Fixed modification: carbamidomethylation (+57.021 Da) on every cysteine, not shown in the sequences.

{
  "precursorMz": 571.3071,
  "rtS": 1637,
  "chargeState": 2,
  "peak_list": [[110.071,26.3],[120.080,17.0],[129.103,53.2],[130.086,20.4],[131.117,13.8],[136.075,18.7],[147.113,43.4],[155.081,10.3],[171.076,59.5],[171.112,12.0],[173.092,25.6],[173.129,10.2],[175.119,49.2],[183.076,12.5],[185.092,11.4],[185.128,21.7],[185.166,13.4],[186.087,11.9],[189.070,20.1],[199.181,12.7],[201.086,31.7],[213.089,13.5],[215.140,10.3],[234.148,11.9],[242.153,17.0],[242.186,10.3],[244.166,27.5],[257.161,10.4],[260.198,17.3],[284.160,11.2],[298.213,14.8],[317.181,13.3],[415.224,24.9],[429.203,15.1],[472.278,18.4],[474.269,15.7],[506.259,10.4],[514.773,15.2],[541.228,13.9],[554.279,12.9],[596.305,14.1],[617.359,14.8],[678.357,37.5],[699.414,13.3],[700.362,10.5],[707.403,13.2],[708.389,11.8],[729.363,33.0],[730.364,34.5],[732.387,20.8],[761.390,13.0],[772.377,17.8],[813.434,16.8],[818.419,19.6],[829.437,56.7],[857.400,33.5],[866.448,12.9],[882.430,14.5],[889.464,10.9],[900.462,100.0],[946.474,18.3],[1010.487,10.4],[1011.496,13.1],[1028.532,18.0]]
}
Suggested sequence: LQSLTESLTK, carrying a sodium ion in place of a proton (+21.982 Da) at an undetermined site
Confidence: 90%
Source protein: Desmoplakin (DSP, E1BKT9); Protein positions: 1716-1725; Observed mass: 1140.600 Da
Explained peaks: y8 900.462, y1-H2O 129.103, y1 147.113, y1-NH3 130.086, y9 1028.532, b2 242.153, y7 813.434, y9++ 514.773, y9-NH3 1011.496, y6 700.362, y9-NH3++ 506.259

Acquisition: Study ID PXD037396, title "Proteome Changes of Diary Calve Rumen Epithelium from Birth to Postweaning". The sample material stems from Bos taurus. Conditions of this sample: strain: Holstein; material: rumen epithelium. Protease: trypsin. Acquired on Q Exactive HF with HCD.